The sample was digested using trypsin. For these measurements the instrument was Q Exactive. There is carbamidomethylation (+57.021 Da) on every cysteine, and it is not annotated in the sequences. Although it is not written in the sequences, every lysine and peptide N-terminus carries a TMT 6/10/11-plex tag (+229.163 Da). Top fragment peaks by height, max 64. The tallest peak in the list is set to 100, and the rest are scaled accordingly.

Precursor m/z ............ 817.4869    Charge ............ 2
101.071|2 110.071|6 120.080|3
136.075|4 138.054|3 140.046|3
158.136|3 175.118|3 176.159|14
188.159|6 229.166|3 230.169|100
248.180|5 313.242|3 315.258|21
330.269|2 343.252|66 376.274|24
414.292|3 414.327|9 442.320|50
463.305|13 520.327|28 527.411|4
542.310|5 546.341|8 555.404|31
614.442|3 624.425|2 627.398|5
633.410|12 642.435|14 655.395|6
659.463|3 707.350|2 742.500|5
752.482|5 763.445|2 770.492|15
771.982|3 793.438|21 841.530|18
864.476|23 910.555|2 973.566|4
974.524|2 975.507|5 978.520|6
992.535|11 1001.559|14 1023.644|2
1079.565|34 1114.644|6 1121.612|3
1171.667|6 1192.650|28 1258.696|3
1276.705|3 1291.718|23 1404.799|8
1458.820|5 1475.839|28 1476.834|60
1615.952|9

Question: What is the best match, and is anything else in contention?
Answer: LVLSQACLGSK [very strong, 99%]

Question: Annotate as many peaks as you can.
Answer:
immonium Q	101.071
whole tag	230.169
a1	315.258
b1	343.252
y1	376.274
a2	414.327
b2	442.320
y2	463.305
y3	520.327
a3	527.411
b3	555.404
a4	614.442
b4-H2O	624.425
y4	633.410
b4	642.435
a5	742.500
b5-H2O	752.482
b5	770.492
y5	793.438
b6	841.530
y6	864.476
a7	973.566
y7-H2O	974.524
y7-NH3	975.507
y7	992.535
b7	1001.559
y8	1079.565
b8	1114.644
b9	1171.667
y9	1192.650
b10	1258.696
y10	1291.718

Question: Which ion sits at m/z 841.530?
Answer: Ion b6 is the peak at m/z 841.530: the first 6 residues (LVLSQA), charge 1+.

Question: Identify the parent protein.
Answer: Nucleophosmin (NEMVEDRAFT_v1g241784, A7RZK8), residues 41 to 51.

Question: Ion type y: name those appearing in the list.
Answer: y1, y2, y3, y4, y5, y6, y7, y8, y9 and y10.